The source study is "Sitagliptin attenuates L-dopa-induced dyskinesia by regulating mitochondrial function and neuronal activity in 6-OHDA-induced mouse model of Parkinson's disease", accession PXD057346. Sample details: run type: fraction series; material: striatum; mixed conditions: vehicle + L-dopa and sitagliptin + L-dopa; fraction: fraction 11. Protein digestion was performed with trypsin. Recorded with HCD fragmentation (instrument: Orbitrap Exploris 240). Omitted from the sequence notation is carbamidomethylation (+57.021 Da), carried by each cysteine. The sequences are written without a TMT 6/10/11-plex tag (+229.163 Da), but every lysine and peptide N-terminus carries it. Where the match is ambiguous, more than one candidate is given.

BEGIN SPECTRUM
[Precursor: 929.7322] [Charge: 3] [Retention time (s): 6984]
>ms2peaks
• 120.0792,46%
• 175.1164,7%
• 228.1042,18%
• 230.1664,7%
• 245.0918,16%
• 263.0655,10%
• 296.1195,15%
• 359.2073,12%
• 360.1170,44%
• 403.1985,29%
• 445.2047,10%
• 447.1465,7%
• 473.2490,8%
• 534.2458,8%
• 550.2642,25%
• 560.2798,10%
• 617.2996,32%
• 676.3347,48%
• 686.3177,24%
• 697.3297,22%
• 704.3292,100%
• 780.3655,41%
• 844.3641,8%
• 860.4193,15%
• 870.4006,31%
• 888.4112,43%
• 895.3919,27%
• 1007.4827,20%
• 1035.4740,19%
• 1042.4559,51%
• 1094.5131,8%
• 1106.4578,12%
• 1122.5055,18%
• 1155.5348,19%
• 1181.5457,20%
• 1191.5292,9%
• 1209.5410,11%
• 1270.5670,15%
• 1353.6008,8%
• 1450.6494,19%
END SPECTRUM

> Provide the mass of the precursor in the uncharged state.
In daltons, 2786.175, from (m/z − 1.00728) × 3.

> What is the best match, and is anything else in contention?
EGGSGSPSFSSPM[Oxidation]DIFDM[Oxidation]FFGGGGR
Estimated confidence: 99%
Other contenders: none in contention

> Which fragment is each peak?
175.1164: y1+
403.1985: y5+
550.2642: y6+
697.3297: y7+
844.3641: y8+
1106.4578: y10+
359.2073: b1+
473.2490: b3+
560.2798: b4+
617.2996: b5+
704.3292: b6+
888.4112: b8+
1035.4740: b9+
1122.5055: b10+
1209.5410: b11+
780.3655: y8-CH4SO+
895.3919: y9-CH4SO+
1042.4559: y10-CH4SO+
1155.5348: y11-CH4SO+
1270.5670: y12-CH4SO+
686.3177: b6-H2O+
870.4006: b8-H2O+
1191.5292: b11-H2O+
676.3347: a6+
860.4193: a8+
1007.4827: a9+
1094.5131: a10+
1181.5457: a11+
245.0918: internal PM[Oxidation]
263.0655: internal M[Oxidation]D
360.1170: internal PM[Oxidation]D
447.1465: internal SPM[Oxidation]D
120.0792: imm F
230.1664: intact tag

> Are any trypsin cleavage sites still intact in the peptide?
None.

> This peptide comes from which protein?
DnaJ homolog subfamily A member 4 (Dnaja4, Q9JMC3), residues 74 to 98.